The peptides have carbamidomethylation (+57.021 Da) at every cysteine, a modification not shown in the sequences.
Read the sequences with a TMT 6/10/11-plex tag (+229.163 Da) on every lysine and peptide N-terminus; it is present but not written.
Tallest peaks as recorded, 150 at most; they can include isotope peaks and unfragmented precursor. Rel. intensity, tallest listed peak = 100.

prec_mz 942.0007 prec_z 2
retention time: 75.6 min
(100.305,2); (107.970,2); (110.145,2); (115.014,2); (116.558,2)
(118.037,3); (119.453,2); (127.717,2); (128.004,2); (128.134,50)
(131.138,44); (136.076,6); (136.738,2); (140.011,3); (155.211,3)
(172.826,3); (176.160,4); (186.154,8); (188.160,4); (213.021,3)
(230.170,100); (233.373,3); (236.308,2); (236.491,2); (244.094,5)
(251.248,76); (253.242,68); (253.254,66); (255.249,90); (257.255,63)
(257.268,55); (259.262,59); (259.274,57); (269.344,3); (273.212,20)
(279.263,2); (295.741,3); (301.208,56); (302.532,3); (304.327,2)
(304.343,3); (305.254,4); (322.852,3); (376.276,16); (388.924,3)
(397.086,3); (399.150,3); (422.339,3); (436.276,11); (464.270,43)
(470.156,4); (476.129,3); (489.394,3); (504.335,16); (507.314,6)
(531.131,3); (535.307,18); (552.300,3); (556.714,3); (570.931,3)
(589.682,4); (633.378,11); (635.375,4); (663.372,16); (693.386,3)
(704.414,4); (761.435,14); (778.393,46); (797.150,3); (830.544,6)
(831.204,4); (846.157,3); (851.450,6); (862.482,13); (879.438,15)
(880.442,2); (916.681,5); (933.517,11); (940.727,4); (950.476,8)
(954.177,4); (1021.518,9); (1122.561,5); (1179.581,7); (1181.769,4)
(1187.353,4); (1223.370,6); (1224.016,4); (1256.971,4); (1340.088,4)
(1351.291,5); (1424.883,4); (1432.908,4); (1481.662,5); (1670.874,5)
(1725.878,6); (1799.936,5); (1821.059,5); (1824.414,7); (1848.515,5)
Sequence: AYAQDTAATGAEQK (99%)
Formula: C75[13C]8H133N19[15N]2O28
Theoretical neutral mass: 1881.9838 Da
Precursor error: +1.6 ppm
Matched intensity: 42%
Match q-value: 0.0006
Neutral mass: 1881.987 Da
Stretches of unproven order: none
Marked peaks:
* 128.134 = tag reporter
* 131.138 = tag reporter
* 136.076 = Y immonium
* 230.170 = tag ion
* 273.212 = a1+
* 301.208 = b1+
* 376.276 = y1+
* 436.276 = a2+
* 464.270 = b2+
* 504.335 = y2+
* 507.314 = a3+
* 535.307 = b3+
* 633.378 = y3+
* 635.375 = a4+
* 663.372 = b4+
* 704.414 = y4+
* 761.435 = y5+
* 778.393 = b5+
* 851.450 = a6+
* 862.482 = y6+
* 879.438 = b6+
* 880.442 = b6+ isotope
* 933.517 = y7+
* 950.476 = b7+
* 1021.518 = b8+
* 1122.561 = b9+
* 1179.581 = b10+

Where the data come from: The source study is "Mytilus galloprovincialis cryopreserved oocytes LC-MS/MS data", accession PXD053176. The sample under study is from Mytilus galloprovincialis. Recorded for this sample: material: oocytes; multiplexed conditions: seawater control, DMSO 1.5 M, ethylene glycol 1.5 M, each cryoprotectant with flash freezing or monitored slow freezing; fraction: 2. The digesting enzyme was trypsin. Instrument: LTQ Orbitrap Elite.